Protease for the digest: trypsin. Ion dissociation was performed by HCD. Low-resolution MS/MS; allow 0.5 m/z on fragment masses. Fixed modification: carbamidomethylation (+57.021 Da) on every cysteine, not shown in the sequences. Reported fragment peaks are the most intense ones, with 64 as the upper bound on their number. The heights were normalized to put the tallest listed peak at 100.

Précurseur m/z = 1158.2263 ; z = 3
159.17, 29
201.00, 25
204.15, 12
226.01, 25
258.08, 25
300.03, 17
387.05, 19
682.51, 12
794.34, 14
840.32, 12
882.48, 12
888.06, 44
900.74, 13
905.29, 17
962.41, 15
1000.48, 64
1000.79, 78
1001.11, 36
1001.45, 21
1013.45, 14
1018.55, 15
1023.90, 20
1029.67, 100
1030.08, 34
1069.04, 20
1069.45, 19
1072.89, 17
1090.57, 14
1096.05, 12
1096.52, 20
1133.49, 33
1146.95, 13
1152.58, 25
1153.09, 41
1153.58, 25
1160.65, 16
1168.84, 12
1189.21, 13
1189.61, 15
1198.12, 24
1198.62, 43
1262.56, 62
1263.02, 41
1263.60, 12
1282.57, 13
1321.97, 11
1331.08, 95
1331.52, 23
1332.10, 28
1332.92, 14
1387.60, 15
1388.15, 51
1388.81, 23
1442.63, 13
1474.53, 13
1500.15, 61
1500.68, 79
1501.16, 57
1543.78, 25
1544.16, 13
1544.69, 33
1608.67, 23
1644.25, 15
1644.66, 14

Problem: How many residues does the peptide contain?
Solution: 29 amino acid residues.

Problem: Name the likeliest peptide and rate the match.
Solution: SVAESPQLHEEESLKEQLREYAQWEEATR
P(correct): 99%
Alternative assignments: none found

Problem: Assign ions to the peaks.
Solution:
- 159.17: immonium W
- 258.08: b3
- 387.05: b4
- 794.34: b8-H2O
- 840.32: y13++
- 888.06: y21+++
- 905.29: y14++
- 1000.79: y24+++
- 1029.67: y25+++
- 1069.04: y17++
- 1096.05: b19++
- 1133.49: y18++
- 1160.65: b20++
- 1189.21: y19-H2O++
- 1198.12: y19++
- 1262.56: y20++
- 1282.57: y10
- 1331.08: y21++
- 1388.15: y22++
- 1442.63: y23-H2O++
- 1500.68: y24++
- 1543.78: y25++
- 1608.67: y26++
- 1644.25: y27++

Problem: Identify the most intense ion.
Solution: For m/z 1029.67, the assignment is y25+++: the last 25 residues (SPQLHEEESLKEQLREYAQWEEATR), charge 3+.

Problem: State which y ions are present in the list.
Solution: y10, y13, y14, y17, y18, y19, y20, y21, y22, y24, y25, y26 and y27.

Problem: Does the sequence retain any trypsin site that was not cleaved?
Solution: The enzyme failed to cut after K15 and R19, giving a count of 2.

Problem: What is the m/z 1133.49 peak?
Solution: You are looking at y18++ at m/z 1133.49, which corresponds to the last 18 residues (ESLKEQLREYAQWEEATR), charge 2+.